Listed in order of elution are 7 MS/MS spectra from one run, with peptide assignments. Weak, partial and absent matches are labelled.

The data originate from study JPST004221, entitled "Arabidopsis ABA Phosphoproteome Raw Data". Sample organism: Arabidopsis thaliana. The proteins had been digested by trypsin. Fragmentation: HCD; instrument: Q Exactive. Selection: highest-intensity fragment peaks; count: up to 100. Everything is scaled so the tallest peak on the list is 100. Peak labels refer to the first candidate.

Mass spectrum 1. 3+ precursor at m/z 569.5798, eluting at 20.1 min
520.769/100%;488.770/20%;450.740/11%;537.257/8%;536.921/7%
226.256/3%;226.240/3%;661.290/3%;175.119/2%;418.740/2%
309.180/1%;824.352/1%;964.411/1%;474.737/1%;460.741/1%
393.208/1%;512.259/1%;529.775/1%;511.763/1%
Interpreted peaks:
175.12 → y1
661.29 → y6
824.35 → y7
964.41 → y9-H3PO4
393.21 → b7-H3PO4^2
474.74 → b8-H3PO4^2
536.92 → prec-H3PO4^3
537.26 → prec-H3PO4^3 isotope
Likeliest peptide: HKEHIS[Phospho]AYGEGNER [90%]
Chemical formula: C68H104N23O27P
Calculated monoisotopic mass: 1705.7210 Da
Observed mass: 1705.718 Da

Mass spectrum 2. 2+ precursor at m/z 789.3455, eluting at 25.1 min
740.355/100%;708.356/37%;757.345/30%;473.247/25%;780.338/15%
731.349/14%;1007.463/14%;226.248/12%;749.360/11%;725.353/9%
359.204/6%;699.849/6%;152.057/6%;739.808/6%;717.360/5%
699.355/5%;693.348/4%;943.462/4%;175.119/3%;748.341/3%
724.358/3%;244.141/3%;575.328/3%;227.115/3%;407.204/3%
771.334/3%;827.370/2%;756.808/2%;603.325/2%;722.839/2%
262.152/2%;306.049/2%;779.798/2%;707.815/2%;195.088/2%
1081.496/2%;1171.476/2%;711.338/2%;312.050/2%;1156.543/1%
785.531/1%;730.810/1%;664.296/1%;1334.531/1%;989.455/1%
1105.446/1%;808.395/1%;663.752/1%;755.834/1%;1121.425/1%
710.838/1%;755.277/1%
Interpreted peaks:
175.12 → y1
262.15 → y2
473.25 → y4
1171.48 → y10
244.14 → b2
407.20 → b3
603.33 → b5
1105.45 → b9
227.12 → b2-NH3
1007.46 → b9-H3PO4
575.33 → a5
740.36 → prec-H3PO4^2
757.35 → prec-CH4SO^2
780.34 → prec-H2O^2
Likeliest peptide: SRYPVM[Oxidation]TSS[Phospho]PNSR [75%]; SRYPVM[Oxidation]T[Phospho]SSPNSR [10%]; SRYPVM[Oxidation]TS[Phospho]SPNSR [10%]
Positional isomers that this scan does not fully resolve.
Observed mass: 1576.676 Da

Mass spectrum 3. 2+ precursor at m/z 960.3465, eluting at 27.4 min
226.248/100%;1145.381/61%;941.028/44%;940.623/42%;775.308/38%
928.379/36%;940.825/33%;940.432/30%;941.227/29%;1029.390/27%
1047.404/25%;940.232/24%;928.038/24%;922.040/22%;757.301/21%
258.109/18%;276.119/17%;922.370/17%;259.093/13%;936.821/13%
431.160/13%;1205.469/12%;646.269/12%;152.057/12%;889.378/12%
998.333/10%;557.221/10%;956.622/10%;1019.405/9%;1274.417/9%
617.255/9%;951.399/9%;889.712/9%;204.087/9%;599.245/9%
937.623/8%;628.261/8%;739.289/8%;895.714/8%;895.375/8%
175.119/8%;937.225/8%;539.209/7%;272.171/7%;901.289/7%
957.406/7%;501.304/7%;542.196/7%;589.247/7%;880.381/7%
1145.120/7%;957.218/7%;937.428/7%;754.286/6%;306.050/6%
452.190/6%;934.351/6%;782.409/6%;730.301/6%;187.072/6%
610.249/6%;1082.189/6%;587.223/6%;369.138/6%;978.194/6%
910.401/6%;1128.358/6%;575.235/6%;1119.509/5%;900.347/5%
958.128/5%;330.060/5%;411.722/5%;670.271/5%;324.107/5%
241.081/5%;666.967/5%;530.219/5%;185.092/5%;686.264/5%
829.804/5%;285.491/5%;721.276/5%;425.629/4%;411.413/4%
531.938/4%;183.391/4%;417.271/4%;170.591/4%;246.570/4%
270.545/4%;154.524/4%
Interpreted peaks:
276.12 → y2
901.29 → y8
1145.38 → y10
1274.42 → y11
187.07 → b2
258.11 → b3
575.24 → b6
646.27 → b7
775.31 → b8
1019.41 → b10
1205.47 → b12
259.09 → y2-NH3
530.22 → y5-H3PO4
617.26 → y6-H3PO4
1047.40 → y10-H3PO4
1128.36 → y10-NH3
557.22 → b6-H2O
628.26 → b7-H2O
757.30 → b8-H2O
431.16 → int(PM[Oxidation]DA)
Likeliest peptide: GEASTEAEPM[Oxidation]DASS[Phospho]NAQE [80%]; GEASTEAEPM[Oxidation]DAS[Phospho]SNAQE [20%]
Positional isomers that this scan does not fully resolve.
Protein match: ERBB-3 BINDING PROTEIN 1 (EBP1, Q96327)
Observed mass: 1918.678 Da

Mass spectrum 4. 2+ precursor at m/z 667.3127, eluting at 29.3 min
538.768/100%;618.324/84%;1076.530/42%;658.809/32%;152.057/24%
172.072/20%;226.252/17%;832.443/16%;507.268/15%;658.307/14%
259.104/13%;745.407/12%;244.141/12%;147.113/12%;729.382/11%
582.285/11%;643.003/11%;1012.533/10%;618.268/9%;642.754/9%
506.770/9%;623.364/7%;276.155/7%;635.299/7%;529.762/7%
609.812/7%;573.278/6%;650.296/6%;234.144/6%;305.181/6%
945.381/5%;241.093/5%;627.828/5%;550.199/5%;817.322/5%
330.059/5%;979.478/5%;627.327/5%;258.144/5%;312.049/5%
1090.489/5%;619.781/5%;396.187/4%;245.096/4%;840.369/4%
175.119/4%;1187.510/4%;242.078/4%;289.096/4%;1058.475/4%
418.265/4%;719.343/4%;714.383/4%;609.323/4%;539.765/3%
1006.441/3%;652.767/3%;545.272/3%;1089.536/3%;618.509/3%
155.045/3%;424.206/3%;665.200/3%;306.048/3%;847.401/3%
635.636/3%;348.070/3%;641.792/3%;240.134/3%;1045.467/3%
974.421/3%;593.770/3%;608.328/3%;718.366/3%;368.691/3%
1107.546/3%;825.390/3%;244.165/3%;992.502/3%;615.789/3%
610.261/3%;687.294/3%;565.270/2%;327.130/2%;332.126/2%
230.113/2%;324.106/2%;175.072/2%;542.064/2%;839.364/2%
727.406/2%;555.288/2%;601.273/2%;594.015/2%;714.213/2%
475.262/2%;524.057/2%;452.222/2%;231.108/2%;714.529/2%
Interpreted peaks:
147.11 → y1
276.16 → y2
729.38 → y6
1090.49 → y9
244.14 → b2
817.32 → b7
945.38 → b8
1058.48 → b9
1187.51 → b10
258.14 → y2-H2O
992.50 → y9-H3PO4
507.27 → b5-H3PO4
719.34 → b7-H3PO4
847.40 → b8-H3PO4
424.21 → b8-H3PO4^2
1089.54 → b10-H3PO4
545.27 → b10-H3PO4^2
618.32 → prec-H3PO4^2
658.31 → prec-H2O^2
658.81 → prec-NH3^2
Likeliest peptide: RSPPS[Phospho]PDQIEK [95%]
Chemical formula: C53H89N16O22P
Calculated monoisotopic mass: 1332.6075 Da
Observed mass: 1332.611 Da

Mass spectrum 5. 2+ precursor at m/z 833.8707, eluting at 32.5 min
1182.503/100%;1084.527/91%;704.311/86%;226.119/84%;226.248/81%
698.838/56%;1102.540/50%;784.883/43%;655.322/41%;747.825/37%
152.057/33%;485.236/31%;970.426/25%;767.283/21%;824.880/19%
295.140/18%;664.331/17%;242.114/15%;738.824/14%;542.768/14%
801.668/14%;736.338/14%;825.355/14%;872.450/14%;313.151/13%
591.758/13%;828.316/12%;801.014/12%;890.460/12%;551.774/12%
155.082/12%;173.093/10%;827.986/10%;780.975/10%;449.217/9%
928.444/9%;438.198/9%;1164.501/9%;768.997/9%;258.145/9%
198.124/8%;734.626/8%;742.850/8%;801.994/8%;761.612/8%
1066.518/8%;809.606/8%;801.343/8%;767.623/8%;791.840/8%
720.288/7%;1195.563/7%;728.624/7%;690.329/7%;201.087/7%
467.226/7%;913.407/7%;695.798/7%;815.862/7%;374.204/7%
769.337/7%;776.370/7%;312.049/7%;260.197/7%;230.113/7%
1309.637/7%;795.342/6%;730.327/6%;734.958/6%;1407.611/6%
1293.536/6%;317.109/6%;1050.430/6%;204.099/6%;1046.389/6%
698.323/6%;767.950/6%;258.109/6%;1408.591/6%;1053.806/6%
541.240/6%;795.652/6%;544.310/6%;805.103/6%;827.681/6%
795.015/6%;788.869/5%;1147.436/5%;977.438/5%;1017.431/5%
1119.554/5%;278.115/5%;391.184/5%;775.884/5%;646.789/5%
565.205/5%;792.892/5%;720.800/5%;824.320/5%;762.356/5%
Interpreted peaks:
260.20 → y2
541.24 → y5
913.41 → y9
970.43 → y10
1182.50 → y12
591.76 → y12^2
1407.61 → y14
704.31 → y14^2
747.83 → y15^2
173.09 → b2
485.24 → b5
544.31 → y6-H3PO4
872.45 → y10-H3PO4
1084.53 → y12-H3PO4
1164.50 → y12-H2O
542.77 → y12-H3PO4^2
1293.54 → y13-NH3
1309.64 → y14-H3PO4
655.32 → y14-H3PO4^2
695.80 → y14-NH3^2
698.84 → y15-H3PO4^2
738.82 → y15-H2O^2
155.08 → b2-H2O
242.11 → b3-H2O
467.23 → b5-H2O
784.88 → prec-H3PO4^2
825.36 → prec-NH3^2
198.12 → int(PQ-CO)
226.12 → int(PQ)
295.14 → int(SPQ-H2O)
313.15 → int(SPQ)
438.20 → int(PQPD)
Likeliest peptide: ATSPQPDGPSSTGGS[Phospho]LK [95%]
Chemical formula: C65H108N19O30P
Calculated monoisotopic mass: 1665.7247 Da
Observed mass: 1665.727 Da

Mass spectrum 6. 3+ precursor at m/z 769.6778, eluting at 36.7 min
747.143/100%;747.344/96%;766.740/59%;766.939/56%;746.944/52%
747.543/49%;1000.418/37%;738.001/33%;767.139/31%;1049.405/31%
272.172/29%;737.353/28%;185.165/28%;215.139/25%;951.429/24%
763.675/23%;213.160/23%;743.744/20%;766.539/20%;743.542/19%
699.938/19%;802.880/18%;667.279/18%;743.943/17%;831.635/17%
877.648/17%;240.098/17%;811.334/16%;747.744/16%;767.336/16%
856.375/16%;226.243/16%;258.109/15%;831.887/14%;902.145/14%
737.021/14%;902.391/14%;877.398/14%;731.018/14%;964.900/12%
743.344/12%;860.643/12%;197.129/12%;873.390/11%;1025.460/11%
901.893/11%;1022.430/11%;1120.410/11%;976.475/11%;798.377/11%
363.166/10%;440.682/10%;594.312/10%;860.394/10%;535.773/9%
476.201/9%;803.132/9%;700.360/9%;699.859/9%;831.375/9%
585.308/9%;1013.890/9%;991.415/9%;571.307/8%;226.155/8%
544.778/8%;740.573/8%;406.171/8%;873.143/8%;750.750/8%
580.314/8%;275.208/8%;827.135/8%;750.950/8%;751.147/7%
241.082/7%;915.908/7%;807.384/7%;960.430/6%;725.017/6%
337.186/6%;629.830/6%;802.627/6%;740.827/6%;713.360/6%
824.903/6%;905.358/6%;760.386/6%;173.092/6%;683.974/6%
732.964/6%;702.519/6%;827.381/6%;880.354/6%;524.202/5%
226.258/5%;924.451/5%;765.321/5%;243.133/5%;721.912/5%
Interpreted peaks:
272.17 → y2
811.33 → y7
406.17 → y7^2
1120.41 → y10
1025.46 → y19^2
683.97 → y19^3
258.11 → b2
580.31 → b5
544.78 → b10^2
594.31 → b11^2
629.83 → b12^2
713.36 → y7-H3PO4
880.35 → y8-H3PO4
440.68 → y8-H3PO4^2
476.20 → y9-H3PO4^2
1022.43 → y10-H3PO4
976.48 → y19-H3PO4^2
240.10 → b2-H2O
241.08 → b2-NH3
535.77 → b10-H2O^2
585.31 → b11-H2O^2
699.86 → b14-H3PO4^2
737.02 → prec-H3PO4^3
763.68 → prec-H2O^3
700.36 → b14-H3PO4^2 isotope
737.35 → prec-H3PO4^3 isotope
Likeliest peptide: EQPKPHLSNGVAAS[Phospho]PTSSS[Phospho]PR [50%]; EQPKPHLSNGVAAS[Phospho]PTS[Phospho]SSPR [15%]; EQPKPHLSNGVAAS[Phospho]PTSS[Phospho]SPR [15%]; EQPKPHLSNGVAAS[Phospho]PT[Phospho]SSSPR [5%]
Positional isomers that this scan does not fully resolve.
Observed mass: 2306.012 Da

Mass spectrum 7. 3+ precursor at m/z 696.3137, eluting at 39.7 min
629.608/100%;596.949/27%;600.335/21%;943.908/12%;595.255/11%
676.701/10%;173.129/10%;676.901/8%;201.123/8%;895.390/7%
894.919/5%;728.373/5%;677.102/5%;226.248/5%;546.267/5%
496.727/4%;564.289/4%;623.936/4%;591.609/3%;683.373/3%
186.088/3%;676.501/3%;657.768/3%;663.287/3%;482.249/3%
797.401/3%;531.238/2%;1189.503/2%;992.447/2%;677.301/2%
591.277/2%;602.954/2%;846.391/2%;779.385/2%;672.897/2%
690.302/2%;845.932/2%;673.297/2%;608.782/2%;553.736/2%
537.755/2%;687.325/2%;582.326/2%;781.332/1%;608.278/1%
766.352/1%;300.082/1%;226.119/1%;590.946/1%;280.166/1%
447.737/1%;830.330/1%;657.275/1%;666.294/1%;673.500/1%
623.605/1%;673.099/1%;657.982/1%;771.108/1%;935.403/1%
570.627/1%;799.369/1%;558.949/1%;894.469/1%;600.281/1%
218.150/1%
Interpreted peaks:
218.15 → y2
600.34 → y6
895.39 → y8
992.45 → y9
496.73 → y9^2
943.91 → y16^2
629.61 → y16^3
663.29 → y17^3
201.12 → b2
935.40 → b16^2
582.33 → y6-H2O
683.37 → y7-H3PO4
894.47 → y9-H3PO4
447.74 → y9-H3PO4^2
531.24 → y10-H3PO4^2
846.39 → y15-H3PO4^2
894.92 → y16-H3PO4^2
280.17 → b3-H2O
173.13 → a2
600.28 → int(PPQYN)
728.37 → int(PPQYNK)
Likeliest peptide: VTPPQYNKS[Phospho]PNT[Phospho]PPTSAK [85%]; something else [15%]
Chemical formula: C85H137N23O34P2
Calculated monoisotopic mass: 2085.9174 Da
Observed mass: 2085.919 Da